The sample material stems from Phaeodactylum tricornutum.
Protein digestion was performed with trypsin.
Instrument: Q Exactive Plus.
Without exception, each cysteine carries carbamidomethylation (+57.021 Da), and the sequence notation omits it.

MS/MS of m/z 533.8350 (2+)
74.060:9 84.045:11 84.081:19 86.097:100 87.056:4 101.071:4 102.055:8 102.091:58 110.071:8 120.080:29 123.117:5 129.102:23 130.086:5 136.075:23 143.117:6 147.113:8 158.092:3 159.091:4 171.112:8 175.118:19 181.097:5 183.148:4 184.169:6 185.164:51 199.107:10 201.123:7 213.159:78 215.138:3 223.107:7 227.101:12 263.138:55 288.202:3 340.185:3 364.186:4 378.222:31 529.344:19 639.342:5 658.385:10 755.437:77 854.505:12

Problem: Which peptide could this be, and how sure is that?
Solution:
1) VLVPEIQLR - 0.99

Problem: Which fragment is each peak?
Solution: 84.045 (immonium E-H2O); 86.097 (immonium L/I); 101.071 (immonium Q); 102.055 (immonium E); 158.092 (y1-NH3); 175.118 (y1); 185.164 (a2); 199.107 (PE-CO internal); 213.159 (b2); 227.101 (PE internal); 288.202 (y2); 340.185 (PEI internal); 378.222 (y6^2); 529.344 (y4); 658.385 (y5); 755.437 (y6); 854.505 (y7)

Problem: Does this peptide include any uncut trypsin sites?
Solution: No site was missed.

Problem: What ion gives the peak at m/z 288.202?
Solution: m/z 288.202 is y2: the last 2 residues (LR), charge 1+.